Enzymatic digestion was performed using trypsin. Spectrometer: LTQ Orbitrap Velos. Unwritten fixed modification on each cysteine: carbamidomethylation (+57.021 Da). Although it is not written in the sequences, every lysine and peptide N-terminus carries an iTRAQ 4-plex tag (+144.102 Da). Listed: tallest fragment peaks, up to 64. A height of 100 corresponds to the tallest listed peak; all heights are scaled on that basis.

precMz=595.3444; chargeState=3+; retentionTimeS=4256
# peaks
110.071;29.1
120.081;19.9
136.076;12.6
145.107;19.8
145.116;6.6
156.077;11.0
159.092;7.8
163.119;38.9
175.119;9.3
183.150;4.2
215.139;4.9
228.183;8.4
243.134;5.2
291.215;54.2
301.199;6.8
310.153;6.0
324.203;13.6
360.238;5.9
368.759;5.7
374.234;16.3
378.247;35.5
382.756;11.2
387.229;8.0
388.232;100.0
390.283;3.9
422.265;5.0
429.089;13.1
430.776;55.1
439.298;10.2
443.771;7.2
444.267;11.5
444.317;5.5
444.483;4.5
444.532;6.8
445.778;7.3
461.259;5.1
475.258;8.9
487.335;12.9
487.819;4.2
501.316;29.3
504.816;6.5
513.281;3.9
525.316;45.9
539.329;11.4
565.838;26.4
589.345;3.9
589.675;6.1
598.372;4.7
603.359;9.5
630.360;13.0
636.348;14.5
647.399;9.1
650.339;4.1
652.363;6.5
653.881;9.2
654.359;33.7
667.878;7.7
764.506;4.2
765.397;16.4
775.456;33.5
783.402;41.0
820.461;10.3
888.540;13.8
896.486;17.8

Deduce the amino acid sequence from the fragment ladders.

Given a precursor m/z of 595.3444 and a charge of 3+, the neutral mass equals 1783.011 Da.

y ladder, starting at 19.018 for water plus a proton, read from the C-terminus:
y1 291.215: +272.197 = K(+144.10)
y2 378.247: +87.032 = S
y3 525.316: +147.069 = F
y4 654.359: +129.043 = E
y5 783.402: +129.043 = E
y6 896.486: +113.084 = L/I
Step from the final y ion to the whole peptide (MH+): 887.53 = residues left unassigned

From a start of one proton (1.007), the b ions read from the N-terminal end:
b? 647.399: +646.392 = residues left unassigned
b? 775.456: +128.057 = Q
b? 888.540: +113.084 = L/I

That gives <646.392>QLLEEFSK; these steps do not settle the rest. Each L may be isoleucine.

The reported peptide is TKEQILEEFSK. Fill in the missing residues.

646.392: (+144.10)-TK(+144.10)E, 646.389 by calculation
Its calculated mass is 1783.009 Da, and the precursor gives 1783.011.

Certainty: high
Fragment ions: {"imm(F)": 120.081, "internal LE-CO": 215.139, "internal LE": 243.134, "y1": 291.215, "b3^2": 324.203, "y2-H2O": 360.238, "y2": 378.247, "b4^2": 388.232, "b6^2": 501.316, "y3": 525.316, "b7^2": 565.838, "prec-H2O^3": 589.345, "prec-NH3^3": 589.675, "b8^2": 630.360, "y4-H2O": 636.348, "b3": 647.399, "y4": 654.359, "y5-H2O": 765.397, "b4": 775.456, "y5": 783.402, "b5": 888.540, "y6": 896.486}